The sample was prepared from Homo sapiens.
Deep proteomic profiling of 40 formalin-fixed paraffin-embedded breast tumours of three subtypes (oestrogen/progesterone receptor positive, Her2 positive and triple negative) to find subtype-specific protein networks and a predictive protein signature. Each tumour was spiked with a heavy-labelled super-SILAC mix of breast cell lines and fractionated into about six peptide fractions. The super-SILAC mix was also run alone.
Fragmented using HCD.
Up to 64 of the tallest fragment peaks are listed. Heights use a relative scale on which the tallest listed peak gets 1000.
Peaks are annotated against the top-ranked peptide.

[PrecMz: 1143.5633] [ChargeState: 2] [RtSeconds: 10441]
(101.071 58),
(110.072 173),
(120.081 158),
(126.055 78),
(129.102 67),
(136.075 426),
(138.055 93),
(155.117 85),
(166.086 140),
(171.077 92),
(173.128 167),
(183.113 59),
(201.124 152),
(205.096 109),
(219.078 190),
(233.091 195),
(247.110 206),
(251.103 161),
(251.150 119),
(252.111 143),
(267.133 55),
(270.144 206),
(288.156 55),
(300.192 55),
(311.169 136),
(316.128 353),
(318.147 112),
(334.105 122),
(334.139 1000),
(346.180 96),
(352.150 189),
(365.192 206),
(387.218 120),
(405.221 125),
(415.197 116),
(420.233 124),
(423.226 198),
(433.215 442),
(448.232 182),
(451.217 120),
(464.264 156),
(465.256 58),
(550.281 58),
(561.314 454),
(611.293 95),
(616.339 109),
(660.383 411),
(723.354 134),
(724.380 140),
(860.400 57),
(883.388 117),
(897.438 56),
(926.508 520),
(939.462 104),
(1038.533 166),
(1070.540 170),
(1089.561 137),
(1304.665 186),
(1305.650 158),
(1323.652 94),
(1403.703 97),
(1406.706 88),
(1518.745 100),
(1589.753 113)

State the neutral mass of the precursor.
2285.112 Da [(m/z − 1.00728) × 2].

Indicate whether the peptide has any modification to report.
Yes, the peptide bears oxidation on M6.

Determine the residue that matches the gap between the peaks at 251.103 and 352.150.
The gap comes to 101.047. The residue that fits is threonine (T), residue mass 101.048.

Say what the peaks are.
imm(Q): 101.071
imm(H): 110.072
imm(F): 120.081
imm(Y): 136.075
y1: 166.086
int(TV-CO): 173.128
int(TV-H2O): 183.113
int(TV): 201.124
int(M[Oxidation]A): 219.078
b2-H2O: 233.091
int(VM[Oxidation]): 247.110
b2: 251.103
int(HL): 251.150
int(NH): 252.111
y2: 267.133
int(STV-H2O): 270.144
int(STV): 288.156
int(TVV): 300.192
int(PVN): 311.169
int(VM[Oxidation]A): 318.147
int(M[Oxidation]AD): 334.105
b3-H2O: 334.139
int(VVM[Oxidation]): 346.180
b3: 352.150
int(NHL): 365.192
a4: 423.226
b4-H2O: 433.215
int(PVNH): 448.232
b4: 451.217
b5: 550.281
int(PVNHL): 561.314
y5: 616.339
int(PVNHLV): 660.383
y15-NH3 2+: 860.400
b8: 883.388
y8: 926.508
y9: 1089.561
y11: 1304.665
y13: 1518.745

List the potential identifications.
{"YSTVVM[Oxidation]ADVSQYPVNHLVTF": "almost certain"}

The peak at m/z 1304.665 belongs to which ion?
The peak at m/z 1304.665 comes from y11, that is, the last 11 residues (SQYPVNHLVTF), charge 1+.

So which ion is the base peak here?
At m/z 334.139: b3-H2O, corresponding to the first 3 residues (YST), charge 1+ after loss of water.